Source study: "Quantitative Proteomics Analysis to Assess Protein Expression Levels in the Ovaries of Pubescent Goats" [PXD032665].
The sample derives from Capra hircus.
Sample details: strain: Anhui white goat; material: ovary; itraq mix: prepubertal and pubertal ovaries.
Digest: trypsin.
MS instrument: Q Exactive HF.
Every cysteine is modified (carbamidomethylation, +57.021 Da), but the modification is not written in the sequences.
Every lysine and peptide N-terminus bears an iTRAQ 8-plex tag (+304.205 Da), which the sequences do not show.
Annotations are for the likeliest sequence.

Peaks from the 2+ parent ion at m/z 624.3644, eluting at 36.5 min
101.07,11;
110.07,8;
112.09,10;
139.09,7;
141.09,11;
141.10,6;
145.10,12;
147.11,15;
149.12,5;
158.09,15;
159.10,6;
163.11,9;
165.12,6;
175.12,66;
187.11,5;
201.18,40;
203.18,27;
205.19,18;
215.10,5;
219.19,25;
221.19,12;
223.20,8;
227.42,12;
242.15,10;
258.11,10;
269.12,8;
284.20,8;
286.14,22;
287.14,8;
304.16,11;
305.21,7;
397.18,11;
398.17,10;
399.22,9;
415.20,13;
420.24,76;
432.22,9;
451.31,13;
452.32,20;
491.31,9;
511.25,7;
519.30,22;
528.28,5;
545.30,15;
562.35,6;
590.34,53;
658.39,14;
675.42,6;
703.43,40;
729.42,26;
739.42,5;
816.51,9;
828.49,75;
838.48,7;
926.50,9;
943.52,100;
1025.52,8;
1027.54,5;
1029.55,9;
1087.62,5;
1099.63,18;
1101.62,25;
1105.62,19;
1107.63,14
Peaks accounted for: 175.12 -> y1, 304.16 -> y2, 432.22 -> y3, 545.30 -> y4, 658.39 -> y5, 729.42 -> y6, 828.49 -> y7, 420.24 -> b1, 519.30 -> b2, 590.34 -> b3, 703.43 -> b4, 816.51 -> b5, 158.09 -> y1-NH3, 287.14 -> y2-NH3, 415.20 -> y3-NH3, 528.28 -> y4-NH3, 491.31 -> a2, 562.35 -> a3, 242.15 -> internal LQ, 258.11 -> internal QE, 284.20 -> internal VAL, 101.07 -> immonium Q, 112.09 -> immonium R-NH3, 305.21 -> tag ion
Putative peptide: DVALLQER (90%) or DVAILQER (10%)
These differ only by I and L, which have the same mass.
Modified residues: only the fixed ones
Formula: C47[13C]7H94N15[15N]O17
Mass error: -3.7 ppm
Matched intensity: 48%
Bond coverage: 7 of 7
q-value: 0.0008